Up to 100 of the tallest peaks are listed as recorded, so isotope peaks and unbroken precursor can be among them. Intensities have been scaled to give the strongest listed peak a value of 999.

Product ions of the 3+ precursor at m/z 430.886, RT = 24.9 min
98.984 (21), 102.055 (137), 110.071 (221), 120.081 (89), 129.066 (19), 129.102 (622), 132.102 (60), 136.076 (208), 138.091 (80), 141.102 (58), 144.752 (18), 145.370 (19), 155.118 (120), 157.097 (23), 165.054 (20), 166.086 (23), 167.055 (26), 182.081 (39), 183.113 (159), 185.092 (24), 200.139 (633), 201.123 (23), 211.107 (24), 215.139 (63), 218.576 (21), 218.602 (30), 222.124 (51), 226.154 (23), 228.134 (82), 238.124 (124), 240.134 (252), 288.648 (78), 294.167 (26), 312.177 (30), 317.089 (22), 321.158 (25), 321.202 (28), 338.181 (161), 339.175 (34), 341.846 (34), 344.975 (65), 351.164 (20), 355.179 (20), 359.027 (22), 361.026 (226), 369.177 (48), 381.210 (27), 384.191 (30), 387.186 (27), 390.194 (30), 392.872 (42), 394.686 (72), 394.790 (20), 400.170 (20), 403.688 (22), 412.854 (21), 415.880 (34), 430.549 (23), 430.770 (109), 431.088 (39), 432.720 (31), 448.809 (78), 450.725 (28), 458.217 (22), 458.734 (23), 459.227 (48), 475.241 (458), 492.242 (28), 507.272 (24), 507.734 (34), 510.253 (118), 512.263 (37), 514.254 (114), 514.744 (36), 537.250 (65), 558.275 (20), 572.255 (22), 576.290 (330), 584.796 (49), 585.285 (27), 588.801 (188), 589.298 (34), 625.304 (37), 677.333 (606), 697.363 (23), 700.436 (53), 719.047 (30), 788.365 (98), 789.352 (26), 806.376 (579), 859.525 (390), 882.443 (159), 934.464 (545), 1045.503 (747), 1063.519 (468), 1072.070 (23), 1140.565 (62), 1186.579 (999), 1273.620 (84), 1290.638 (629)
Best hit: NLEKETTHRY, high
Elemental formula: C55H87N17O19; Share of listed intensity explained: 57%; Bond coverage: 9 of 9; From protein: ATP-binding cassette sub-family E member 1 (ABCE1, P61221); Protein positions: 78-87; Protein's organism: Homo sapiens; Observed mass: 1289.636 Da; Residues whose order the peaks leave open: none
Identified fragments: 102.06 = imm E | 110.07 = imm H | 136.08 = imm Y | 182.08 = y1 | 200.14 = a2 | 211.11 = b2-NH3 | 228.13 = b2 | 238.12 = y3++ | 288.65 = y4++ | 294.17 = int(HR) | 321.16 = y2-NH3 | 338.18 = y2 | 339.18 = y5++ | 355.18 = y8+++ | 369.18 = int(EKE-H2O) | 387.19 = int(EKE) | 392.87 = y9+++ | 394.69 = y6-H2O++ | 403.69 = y6++ | 458.22 = y3-NH3 | 458.73 = y7-H2O++ | 459.23 = y7-NH3++ | 475.24 = y3 | 558.28 = y4-H2O | 576.29 = y4 | 588.80 = y9++ | 589.30 = y9++ M+1 | 677.33 = y5 | 788.37 = y6-H2O | 789.35 = y6-NH3 | 806.38 = y6 | 934.46 = y7 | 1045.50 = y8-H2O | 1063.52 = y8 | 1290.64 = prec

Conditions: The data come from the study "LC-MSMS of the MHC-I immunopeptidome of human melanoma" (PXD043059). Organism(s): Homo sapiens. Recorded for this sample: extract: MHC class I immunoprecipitated peptides. No protease was added before measurement. Source instrument: orbitrap.